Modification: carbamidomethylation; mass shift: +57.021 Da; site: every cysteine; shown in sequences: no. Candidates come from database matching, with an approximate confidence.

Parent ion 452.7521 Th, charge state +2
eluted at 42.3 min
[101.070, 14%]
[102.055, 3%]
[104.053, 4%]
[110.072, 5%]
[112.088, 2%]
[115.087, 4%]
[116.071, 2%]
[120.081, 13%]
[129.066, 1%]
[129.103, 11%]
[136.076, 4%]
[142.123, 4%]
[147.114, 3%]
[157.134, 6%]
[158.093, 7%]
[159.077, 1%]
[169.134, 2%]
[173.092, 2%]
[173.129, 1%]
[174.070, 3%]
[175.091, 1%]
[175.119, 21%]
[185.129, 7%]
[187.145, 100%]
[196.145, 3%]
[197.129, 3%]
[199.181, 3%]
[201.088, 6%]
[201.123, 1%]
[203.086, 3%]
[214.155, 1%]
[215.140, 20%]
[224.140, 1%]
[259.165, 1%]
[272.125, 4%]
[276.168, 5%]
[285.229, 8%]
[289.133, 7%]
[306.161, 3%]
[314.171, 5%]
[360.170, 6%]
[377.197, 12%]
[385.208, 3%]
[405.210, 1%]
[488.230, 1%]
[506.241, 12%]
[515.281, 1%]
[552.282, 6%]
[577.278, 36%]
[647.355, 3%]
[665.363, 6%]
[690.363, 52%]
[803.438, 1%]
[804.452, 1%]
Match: TLLAEAMR
Confidence in the match: confident
PTMs: none
Monoisotopic mass: 903.4848 Da
Bond coverage: 6 of 7
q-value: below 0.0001
Stretches of unproven order: T1-L2
Identified fragments:
175.12 y1
306.16 y2
377.20 y3
506.24 y4
577.28 y5
690.36 y6
215.14 b2
158.09 y1-NH3
289.13 y2-NH3
360.17 y3-NH3
488.23 y4-H2O
197.13 b2-H2O
187.15 a2
157.13 internal LA-CO
173.09 internal AE-CO
175.09 internal AM-CO
185.13 internal LA
201.09 internal AE
203.09 internal AM
272.13 internal AEA
314.17 internal LAE
385.21 internal LAEA
102.06 imm. E
104.05 imm. M
112.09 imm. R-NH3

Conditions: Digestion protease: trypsin. Mass spectrometer: Q Exactive.